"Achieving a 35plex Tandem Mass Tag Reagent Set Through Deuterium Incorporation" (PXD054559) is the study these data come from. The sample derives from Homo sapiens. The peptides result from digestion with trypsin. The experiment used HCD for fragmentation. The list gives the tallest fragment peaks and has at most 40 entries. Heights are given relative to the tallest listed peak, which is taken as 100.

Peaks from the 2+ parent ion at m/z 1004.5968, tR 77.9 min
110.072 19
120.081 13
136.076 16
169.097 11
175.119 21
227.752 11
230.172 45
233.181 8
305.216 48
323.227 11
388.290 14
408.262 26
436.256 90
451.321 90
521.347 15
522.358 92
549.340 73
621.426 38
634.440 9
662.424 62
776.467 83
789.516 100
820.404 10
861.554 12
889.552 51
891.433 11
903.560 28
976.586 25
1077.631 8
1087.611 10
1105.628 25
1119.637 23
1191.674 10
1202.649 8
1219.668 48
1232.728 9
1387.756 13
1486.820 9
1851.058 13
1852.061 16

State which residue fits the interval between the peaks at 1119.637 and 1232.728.
The gap comes to 113.091. The residue that fits is leucine or isoleucine (L/I), residue mass 113.084.

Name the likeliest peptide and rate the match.
[TMTpro]-MLLNLSENPAVAK[TMTpro] (99%)

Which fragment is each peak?
169.097 [int(PA)] | 305.216 [whole tag] | 408.262 [a(1)+] | 436.256 [b(1)+] | 451.321 [y(1)+] | 521.347 [a(2)+] | 522.358 [y(2)+] | 549.340 [b(2)+] | 621.426 [y(3)+] | 662.424 [b(3)+] | 776.467 [b(4)+] | 789.516 [y(5)+] | 861.554 [a(5)+] | 889.552 [b(5)+] | 903.560 [y(6)+] | 976.586 [b(6)+] | 1077.631 [a(7)+] | 1087.611 [b(7)-H2O+] | 1105.628 [b(7)+] | 1119.637 [y(8)+] | 1191.674 [a(8)+] | 1202.649 [b(8)-NH3+] | 1219.668 [b(8)+] | 1232.728 [y(9)+] | 1387.756 [b(10)+] | 1486.820 [b(11)+]

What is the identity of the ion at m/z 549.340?
That's b(2)+ at m/z 549.340, in other words the first 2 residues (ML), charge 1+.